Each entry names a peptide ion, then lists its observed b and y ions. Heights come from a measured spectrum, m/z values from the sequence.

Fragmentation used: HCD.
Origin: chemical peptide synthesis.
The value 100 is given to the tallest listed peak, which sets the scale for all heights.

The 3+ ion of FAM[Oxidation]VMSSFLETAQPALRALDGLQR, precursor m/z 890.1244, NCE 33
175.119 10 y_1
219.113 30 b_2
366.148 58 b_3
465.217 18 b_4
473.283 68 y_4
596.257 7 b_5
605.357 8 y_11^2
669.386 6 y_12^2
704.905 14 y_13^2
755.428 23 y_14^2
819.950 30 y_15^2
876.492 38 y_16^2
950.026 36 y_17^2
993.542 48 y_18^2
1037.058 100 y_19^2
1102.578 86 y_20^2
1152.112 39 y_21^2

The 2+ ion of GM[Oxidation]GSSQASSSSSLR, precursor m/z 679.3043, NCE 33
175.119 17 y_1
205.064 42 b_2
262.086 16 b_3
288.203 5 y_2
349.118 12 b_4
462.267 14 y_4
549.299 22 y_5
577.276 9 y_12^2
636.331 32 y_6
723.363 99 y_7
794.400 100 y_8
922.459 45 y_9
1009.491 70 y_10
1096.523 20 y_11
1153.544 67 y_12

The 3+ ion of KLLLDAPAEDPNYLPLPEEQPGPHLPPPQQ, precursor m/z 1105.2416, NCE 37
147.076 8 y_1
242.186 1 b_2
275.135 4 y_2
355.270 6 b_3
372.188 25 y_3
468.354 7 b_4
469.241 51 y_4
566.293 100 y_5
582.319 5 b_11^2
583.381 11 b_5
639.340 3 b_12^2
654.419 22 b_6
679.377 5 y_6
720.872 7 b_13^2
751.471 2 b_7
775.884 4 y_14^2
822.508 7 b_8
951.551 11 b_9
970.510 1 y_9
1066.578 41 b_10
1067.563 37 y_10
1195.622 21 y_11
1277.674 16 b_12
1440.737 4 b_13
1550.760 6 y_14
1553.821 2 b_14

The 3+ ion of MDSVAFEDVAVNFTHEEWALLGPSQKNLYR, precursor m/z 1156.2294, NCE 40
175.119 29 y_1
247.075 98 b_2
334.107 88 b_3
338.182 13 y_2
433.175 7 b_4
451.266 10 y_3
503.277 4 y_8^2
504.212 6 b_5
531.788 7 y_9^2
565.309 18 y_4
693.404 14 y_5
821.463 12 y_6
908.495 9 y_7
971.003 3 y_16^2
1005.548 41 y_8
1062.569 100 y_9
1175.653 46 y_10
1288.737 29 y_11
1359.774 26 y_12
1545.854 20 y_13
1674.896 15 y_14
1803.939 8 y_15
1940.998 5 y_16

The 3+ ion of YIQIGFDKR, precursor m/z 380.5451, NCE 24
152.111 1 y_2^2
175.119 16 y_1
209.624 1 y_3^2
277.155 14 b_2
283.158 7 y_4^2
303.214 88 y_2
311.669 32 y_5^2
368.211 27 y_6^2
405.213 6 b_3
418.241 22 y_3
432.240 50 y_7^2
488.782 60 y_8^2
518.297 1 b_4
565.309 10 y_4
575.319 1 b_5
622.331 100 y_5
735.415 51 y_6
863.473 4 y_7

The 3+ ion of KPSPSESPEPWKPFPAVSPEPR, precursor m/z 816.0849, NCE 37
157.097 23 b_3^2
175.119 17 y_1
226.155 19 b_2
272.172 50 y_2
313.187 9 b_3
426.732 12 y_8^2
498.267 9 y_4
585.299 11 y_5
612.840 3 y_11^2
626.314 8 b_6
684.367 12 y_6
713.346 14 b_7
755.405 10 y_7
852.457 62 y_8
939.442 30 b_9
999.526 12 y_9
1096.579 100 y_10
1222.574 15 b_11
1350.669 4 b_12
1507.806 4 y_13

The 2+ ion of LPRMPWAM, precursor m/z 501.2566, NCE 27
150.058 85 y_1
211.144 1 b_2
221.095 55 y_2
249.646 2 b_4^2
298.173 4 b_5^2
367.245 4 b_3
391.213 26 b_6^2
407.175 2 y_3
426.731 49 b_7^2
444.715 21 y_7^2
498.286 14 b_4
504.228 6 y_4
595.338 4 b_5
635.268 2 y_5
781.418 100 b_6
791.369 10 y_6
852.455 99 b_7
888.422 29 y_7